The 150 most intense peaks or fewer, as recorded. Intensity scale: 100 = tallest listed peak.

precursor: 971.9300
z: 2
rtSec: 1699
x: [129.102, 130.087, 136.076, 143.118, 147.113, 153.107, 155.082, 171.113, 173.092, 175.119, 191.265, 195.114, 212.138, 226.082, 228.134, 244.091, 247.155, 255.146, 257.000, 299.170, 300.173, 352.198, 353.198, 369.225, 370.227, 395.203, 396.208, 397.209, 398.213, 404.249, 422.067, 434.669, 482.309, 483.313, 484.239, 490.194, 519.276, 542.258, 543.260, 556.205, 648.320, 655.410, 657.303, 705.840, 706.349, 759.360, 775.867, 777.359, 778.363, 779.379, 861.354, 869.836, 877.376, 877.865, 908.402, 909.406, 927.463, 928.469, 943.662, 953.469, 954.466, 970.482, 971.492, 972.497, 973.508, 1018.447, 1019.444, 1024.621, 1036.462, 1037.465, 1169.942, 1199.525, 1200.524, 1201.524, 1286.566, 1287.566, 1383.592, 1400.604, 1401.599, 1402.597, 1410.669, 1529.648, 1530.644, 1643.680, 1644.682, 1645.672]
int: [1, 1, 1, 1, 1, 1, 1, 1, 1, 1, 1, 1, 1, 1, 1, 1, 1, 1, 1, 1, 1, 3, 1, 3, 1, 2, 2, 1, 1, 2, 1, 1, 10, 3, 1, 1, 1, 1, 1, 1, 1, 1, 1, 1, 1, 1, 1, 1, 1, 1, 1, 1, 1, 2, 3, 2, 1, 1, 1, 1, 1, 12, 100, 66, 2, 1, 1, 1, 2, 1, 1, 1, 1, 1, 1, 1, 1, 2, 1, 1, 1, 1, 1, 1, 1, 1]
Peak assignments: 147.113 is y1 +K, 404.249 is y4 +GSL, 519.276 is y5 +D, 648.320 is y6 +E, 777.359 is y7 +E, 908.402 is y8 +M, 1036.462 is y9 +Q, 1199.525 is y10 +Y, 1286.566 is y11 +S, 1400.604 is y12 +N, 1529.648 is y13 +E, 1643.680 is y14 +N, 171.113 is b2 +AV, 299.170 is b3 +Q, 542.258 is b5 +NE, 129.102 is y1-H2O, 130.087 is y1-NH3, 759.360 is y7-H2O, 1018.447 is y9-H2O, 1019.444 is y9-NH3, 1383.592 is y12-NH3, 877.376 is y15-H2O^2, 877.865 is y15-NH3^2, 395.203 is b4-H2O, 143.118 is a2, 226.082 is internal NE-H2O, 228.134 is internal VQ, 244.091 is internal NE, 136.076 is immonium Y, 300.173 is b3 M+1, 543.260 is b5 M+1, 778.363 is y7 M+1, 909.406 is y8 M+1, 1037.465 is y9 M+1, 1200.524 is y10 M+1, 1201.524 is y10 M+2, 1287.566 is y11 M+1, 1401.599 is y12 M+1, 1402.597 is y12 M+2, 1530.644 is y13 M+1, 1644.682 is y14 M+1, 1645.672 is y14 M+2
Potential peptides:
1. AVQNENSYQMEEDGSLK isolated at M+1, 0.90
Formula: C79H124N22O33S | Calculated monoisotopic mass: 1940.8422 Da | Explained intensity: 15% | Bonds covered: 13 of 16 | Protein: Sentrin-specific protease 5 (SENP5, Q96HI0) | Taxon: Homo sapiens

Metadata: Sample: Homo sapiens. The proteins had been digested by trypsin. Which fragmentation method? HCD.